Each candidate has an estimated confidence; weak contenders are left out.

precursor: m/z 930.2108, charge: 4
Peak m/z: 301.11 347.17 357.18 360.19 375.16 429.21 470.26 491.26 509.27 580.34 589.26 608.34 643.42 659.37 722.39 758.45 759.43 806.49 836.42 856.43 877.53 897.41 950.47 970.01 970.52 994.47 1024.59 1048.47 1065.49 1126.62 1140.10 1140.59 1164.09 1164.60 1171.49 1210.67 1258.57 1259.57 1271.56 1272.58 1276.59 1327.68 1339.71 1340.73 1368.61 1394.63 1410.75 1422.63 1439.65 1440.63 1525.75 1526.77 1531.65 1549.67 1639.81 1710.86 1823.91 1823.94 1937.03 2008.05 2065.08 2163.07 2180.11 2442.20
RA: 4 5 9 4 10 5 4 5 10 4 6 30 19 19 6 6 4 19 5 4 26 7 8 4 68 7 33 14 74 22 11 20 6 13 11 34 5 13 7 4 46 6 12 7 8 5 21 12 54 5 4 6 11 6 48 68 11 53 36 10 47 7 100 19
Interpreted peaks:
  643.42 y6
  806.49 y7
  877.53 y8
  1024.59 y9
  1210.67 y10
  1339.71 y11
  1410.75 y12
  1639.81 y14
  1710.86 y15
  1823.94 y16
  1937.03 y17
  2008.05 y18
  2065.08 y19
  2180.11 y20
  1140.10 y21 2+
  1823.91 y34 2+
  509.27 b6
  608.34 b7
  722.39 b8
  836.42 b9
  950.47 b10
  1065.49 b11
  1276.59 b13
  1439.65 b14
  2163.07 y20-NH3
  491.26 b6-H2O
  1048.47 b11-NH3
  1258.57 b13-H2O
  1259.57 b13-NH3
  1422.63 b14-NH3
  580.34 a7
  301.11 internal AND
  357.18 internal DGAL
  375.16 internal PNY
  589.26 internal PNYVD
Sequences that fit:
1. APPGSVVNNNDPNYVDGALLANDAEWFAYGGLLRK: 99%
Mods: none | Elemental formula: C167H249N45O52 | Monoisotopic mass: 3716.8223 Da | Error: -2.2 ppm | Matched intensity: 75% | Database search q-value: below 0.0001 | Protein's organism: Sordaria macrospora | Precursor neutral mass: 3716.814 Da

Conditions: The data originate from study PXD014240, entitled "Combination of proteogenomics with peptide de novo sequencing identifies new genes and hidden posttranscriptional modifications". This sample is of Sordaria macrospora origin. Recorded for this sample: strain: R19027 (wild type); genotype: wild type; genome: PRJNA391581; material: mycelium; time: 7 days; medium: BMM liquid medium; method: trypsin digestion, pH 8. Proteins were proteolysed with trypsin.